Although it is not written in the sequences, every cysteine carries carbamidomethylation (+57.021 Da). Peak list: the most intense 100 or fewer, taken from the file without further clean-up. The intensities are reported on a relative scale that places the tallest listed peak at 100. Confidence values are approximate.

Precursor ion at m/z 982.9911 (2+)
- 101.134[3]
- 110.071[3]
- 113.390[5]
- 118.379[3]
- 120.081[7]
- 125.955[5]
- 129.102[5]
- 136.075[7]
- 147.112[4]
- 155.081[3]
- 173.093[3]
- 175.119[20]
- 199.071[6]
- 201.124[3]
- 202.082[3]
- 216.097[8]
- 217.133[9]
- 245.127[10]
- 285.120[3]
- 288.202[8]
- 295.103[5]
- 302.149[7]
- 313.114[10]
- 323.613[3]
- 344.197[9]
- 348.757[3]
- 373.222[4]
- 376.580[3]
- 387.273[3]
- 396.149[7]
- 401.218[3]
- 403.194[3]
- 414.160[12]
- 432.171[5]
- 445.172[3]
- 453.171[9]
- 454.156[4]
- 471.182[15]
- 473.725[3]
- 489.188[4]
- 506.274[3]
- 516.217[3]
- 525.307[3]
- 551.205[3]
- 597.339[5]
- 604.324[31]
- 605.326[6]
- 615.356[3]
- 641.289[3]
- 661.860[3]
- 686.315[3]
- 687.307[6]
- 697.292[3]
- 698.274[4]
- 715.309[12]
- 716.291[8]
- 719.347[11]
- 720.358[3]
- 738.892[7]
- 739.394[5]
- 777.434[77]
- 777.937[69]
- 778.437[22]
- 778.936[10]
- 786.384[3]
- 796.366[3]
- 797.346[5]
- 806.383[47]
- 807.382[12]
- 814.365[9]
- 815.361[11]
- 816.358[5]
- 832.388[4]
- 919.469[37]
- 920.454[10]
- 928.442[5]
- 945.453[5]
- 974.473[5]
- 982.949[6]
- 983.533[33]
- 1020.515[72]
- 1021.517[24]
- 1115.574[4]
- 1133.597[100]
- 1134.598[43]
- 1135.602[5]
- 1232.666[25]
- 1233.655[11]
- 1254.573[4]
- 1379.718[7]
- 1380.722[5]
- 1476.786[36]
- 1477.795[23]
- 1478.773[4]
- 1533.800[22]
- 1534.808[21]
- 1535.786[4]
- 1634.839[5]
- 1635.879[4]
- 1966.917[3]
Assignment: ESNTGPFVLTLSDGCVLR [very strong, 99%]
Precursor mass error: +0.2 ppm; Explained intensity: 65%; Source protein: FAD-binding domain-containing protein (AXG93_291s1230, A0A176VHK1); Protein's organism: Marchantia polymorpha; Stretches of unproven order: E1-N3, G14-C15
Matched peaks: 120.081 immonium F | 155.081 int. GP | 175.119 y1 | 199.071 b2-H2O | 201.124 int. LS | 202.082 int. SN | 216.097 int. NT | 217.133 int. PF-CO | 245.127 int. PF | 288.202 y2 | 302.149 int. GPF | 313.114 b3-H2O | 344.197 int. PFV | 387.273 y3 | 401.218 int. GPFV | 403.194 int. TGPF | 414.160 b4-H2O | 432.171 b4 | 471.182 b5-H2O | 489.188 b5 | 604.324 y5 | 605.326 y5 M+1 | 715.309 b7-H2O | 716.291 b7-NH3 | 719.347 y6 | 738.892 y13^2+ | 739.394 y13^2+ M+1 | 806.383 y7 | 807.382 y7 M+1 | 814.365 b8-H2O | 815.361 b8-NH3 | 816.358 b8-NH3 M+1 | 832.388 b8 | 919.469 y8 | 928.442 b9-NH3 | 945.453 b9 | 974.473 prec-NH3^2+ | 1020.515 y9 | 1021.517 y9 M+1 | 1115.574 y10-H2O | 1133.597 y10 | 1134.598 y10 M+1 | 1135.602 y10 M+2 | 1232.666 y11 | 1379.718 y12 | 1380.722 y12 M+1 | 1476.786 y13 | 1477.795 y13 M+1 | 1533.800 y14 | 1534.808 y14 M+1 | 1634.839 y15

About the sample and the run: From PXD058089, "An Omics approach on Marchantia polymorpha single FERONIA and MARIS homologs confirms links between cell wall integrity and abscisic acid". Source species: Marchantia polymorpha. Conditions of this sample: run type: fraction series; material: thallus with rhizoids; pooled conditions: Tak-1, Tak-2, Mpfer-1, Mpmri-1; extract: strong cation exchange fractionation; fraction: SCX fraction 6. The digestion used trypsin. Spectra from Q Exactive Plus, fragmentation method HCD.